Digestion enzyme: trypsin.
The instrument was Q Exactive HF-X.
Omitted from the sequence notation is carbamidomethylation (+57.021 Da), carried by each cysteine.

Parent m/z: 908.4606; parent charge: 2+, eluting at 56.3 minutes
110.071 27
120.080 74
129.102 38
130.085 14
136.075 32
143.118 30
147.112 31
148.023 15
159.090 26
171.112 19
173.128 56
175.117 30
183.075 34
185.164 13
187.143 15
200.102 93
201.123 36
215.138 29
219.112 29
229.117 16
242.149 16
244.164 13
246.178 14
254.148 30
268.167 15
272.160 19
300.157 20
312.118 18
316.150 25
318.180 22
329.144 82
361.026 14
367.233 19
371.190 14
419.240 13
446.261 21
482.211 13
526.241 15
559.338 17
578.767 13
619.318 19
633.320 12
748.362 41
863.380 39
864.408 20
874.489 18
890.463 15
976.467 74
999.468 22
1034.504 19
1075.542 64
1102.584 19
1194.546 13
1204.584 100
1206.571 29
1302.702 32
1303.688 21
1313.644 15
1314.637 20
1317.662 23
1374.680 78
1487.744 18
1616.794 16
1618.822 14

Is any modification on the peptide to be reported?
The answer is no.

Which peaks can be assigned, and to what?
| m/z | ion |
|---|---|
| 175.117 | y1 +R |
| 419.240 | y3 +MI |
| 619.318 | y5 +AE |
| 748.362 | y6 +E |
| 863.380 | y7 +D |
| 976.467 | y8 +I |
| 1075.542 | y9 +V |
| 1204.584 | y10 +E |
| 1317.662 | y11 +I |
| 1374.680 | y12 +G |
| 1487.744 | y13 +L |
| 1616.794 | y14 +E |
| 200.102 | b2 +AQ |
| 329.144 | b3 +E |
| 864.408 | y15-NH3²⁺ |
| 183.075 | b2-NH3 |
| 312.118 | b3-NH3 |
| 371.190 | int(QEL) |

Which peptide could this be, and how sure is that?
AQELGIEVIDEAEMIR
Probability: 0.99